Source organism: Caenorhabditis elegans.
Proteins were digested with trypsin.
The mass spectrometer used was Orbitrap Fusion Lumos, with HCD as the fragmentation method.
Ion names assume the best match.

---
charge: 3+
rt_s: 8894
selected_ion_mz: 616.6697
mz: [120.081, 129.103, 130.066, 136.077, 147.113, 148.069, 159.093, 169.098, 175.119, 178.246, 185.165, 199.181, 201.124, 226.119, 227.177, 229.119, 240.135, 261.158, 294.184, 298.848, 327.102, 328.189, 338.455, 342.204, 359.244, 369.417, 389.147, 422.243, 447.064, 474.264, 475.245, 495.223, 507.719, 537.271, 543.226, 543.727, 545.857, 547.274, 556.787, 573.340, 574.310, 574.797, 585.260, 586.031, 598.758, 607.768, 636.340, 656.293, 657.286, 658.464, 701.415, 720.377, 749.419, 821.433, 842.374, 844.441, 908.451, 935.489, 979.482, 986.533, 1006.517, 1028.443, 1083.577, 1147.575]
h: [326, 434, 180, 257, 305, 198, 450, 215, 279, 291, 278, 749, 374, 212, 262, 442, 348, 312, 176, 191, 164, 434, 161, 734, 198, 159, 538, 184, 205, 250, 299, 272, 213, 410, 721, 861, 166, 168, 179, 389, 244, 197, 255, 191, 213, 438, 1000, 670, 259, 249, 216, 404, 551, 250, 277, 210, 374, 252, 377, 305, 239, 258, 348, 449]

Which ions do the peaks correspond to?
120.08 → imm F
175.12 → y1
199.18 → a2
227.18 → b2
229.12 → y4-NH3++
240.14 → int. PAA
328.19 → int. DIV
342.20 → b3
359.24 → y3
474.26 → y4
573.34 → y5
701.42 → b6
720.38 → y6
821.43 → y7
908.45 → y8
979.48 → y9
986.53 → y10-CH4SO
1083.58 → y11-CH4SO
1147.58 → y11

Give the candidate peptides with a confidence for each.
{"LLDIVFPAASTM[Oxidation]VDIAR": 0.99}

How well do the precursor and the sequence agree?
The expected m/z is 616.6694, making the error +0.5 ppm.

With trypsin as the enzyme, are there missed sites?
No missed sites.

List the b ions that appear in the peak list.
b2, b3 and b6.